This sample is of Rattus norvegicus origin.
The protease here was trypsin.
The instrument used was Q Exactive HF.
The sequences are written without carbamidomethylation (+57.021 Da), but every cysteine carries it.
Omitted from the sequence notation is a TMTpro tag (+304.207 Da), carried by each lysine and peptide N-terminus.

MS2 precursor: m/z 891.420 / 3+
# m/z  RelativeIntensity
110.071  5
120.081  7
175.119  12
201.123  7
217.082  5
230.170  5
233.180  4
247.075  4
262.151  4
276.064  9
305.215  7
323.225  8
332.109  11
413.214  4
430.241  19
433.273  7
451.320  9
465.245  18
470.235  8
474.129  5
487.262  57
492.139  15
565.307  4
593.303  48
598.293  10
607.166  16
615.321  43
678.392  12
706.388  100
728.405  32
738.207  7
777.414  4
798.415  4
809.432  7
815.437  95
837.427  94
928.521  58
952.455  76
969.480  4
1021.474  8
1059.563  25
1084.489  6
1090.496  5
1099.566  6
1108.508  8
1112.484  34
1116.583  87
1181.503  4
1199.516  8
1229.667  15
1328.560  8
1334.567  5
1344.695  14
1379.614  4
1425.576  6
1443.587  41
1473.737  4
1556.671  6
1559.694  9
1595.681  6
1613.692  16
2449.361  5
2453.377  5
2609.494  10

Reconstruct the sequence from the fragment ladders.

For precursor m/z 891.420 and charge 3+: neutral mass 2671.238 Da.

y fragments, read from the C-terminus, starting with one water and one proton (19.018):
y1 175.119: +156.101 = R
y2 262.151: +87.032 = S
y4 430.241: +168.090 = a mass that would fit A + P
y5 487.262: +57.021 = G
y6 615.321: +128.059 = Q
y7 728.405: +113.084 = L/I
y8 815.437: +87.032 = S
y9 928.521: +113.084 = L/I
y10 1059.563: +131.042 = M
y11 1116.583: +57.020 = G
y12 1229.667: +113.084 = L/I
y13 1344.695: +115.028 = D
y14 1473.737: +129.042 = E
Between the last y ion and the whole peptide (MH+): 1198.51 = an unread stretch

b series, reading in from the N-terminus, initial value a proton (1.007):
b1 465.245: +464.238 = C(+57.02) with the terminal +304.21
b2 593.303: +128.058 = Q
b3 706.388: +113.085 = L/I
b4 837.427: +131.039 = M
b5 952.455: +115.028 = D
b6 1112.484: +160.029 = C(+57.02)
b7 1199.516: +87.032 = S
b8 1328.560: +129.044 = E
b9 1443.587: +115.027 = D
b10 1556.671: +113.084 = L/I
b11 1613.692: +57.021 = G

Combined: CQLMDCSEDLGMLSLQG[168.090 Da]SR. These steps give only the mass of each gap. Any L could be I.

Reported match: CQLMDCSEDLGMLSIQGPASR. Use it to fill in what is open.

PA weighs 168.090, for the gap of 168.090.
The peptide's calculated mass is 2671.240 Da.

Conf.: 99%
Annotation: 175.119: y1 | 201.123: LS internal | 217.082: SE internal | 247.075: MD internal | 262.151: y2 | 276.064: DC internal | 305.215: whole tag | 332.109: SED internal | 413.214: y4-NH3 | 430.241: y4 | 465.245: b1 | 470.235: y5-NH3 | 487.262: y5 | 492.139: DCSE internal | 565.307: a2 | 593.303: b2 | 598.293: y6-NH3 | 615.321: y6 | 678.392: a3 | 706.388: b3 | 728.405: y7 | 798.415: y8-NH3 | 809.432: a4 | 815.437: y8 | 837.427: b4 | 928.521: y9 | 952.455: b5 | 1059.563: y10 | 1084.489: a6 | 1099.566: y11-NH3 | 1112.484: b6 | 1116.583: y11 | 1181.503: b7-H2O | 1199.516: b7 | 1229.667: y12 | 1328.560: b8 | 1344.695: y13 | 1425.576: b9-H2O | 1443.587: b9 | 1473.737: y14 | 1556.671: b10 | 1595.681: b11-H2O | 1613.692: b11